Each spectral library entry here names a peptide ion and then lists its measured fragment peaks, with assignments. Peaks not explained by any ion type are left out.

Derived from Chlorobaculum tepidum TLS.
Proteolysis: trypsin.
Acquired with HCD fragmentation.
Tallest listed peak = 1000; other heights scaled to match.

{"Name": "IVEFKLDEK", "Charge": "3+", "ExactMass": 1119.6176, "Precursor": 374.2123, "peak_list": [[185.165,611,"a2"],[258.145,1000,"y2-H2O"],[259.127,368,"y2-NH3"],[276.156,659,"y2"],[357.214,190,"b6-NH3++"],[391.183,289,"y3"],[504.271,445,"y4"],[632.364,213,"y5"],[779.431,308,"y6"],[908.477,151,"y7"]]}
Estimated confidence: 99%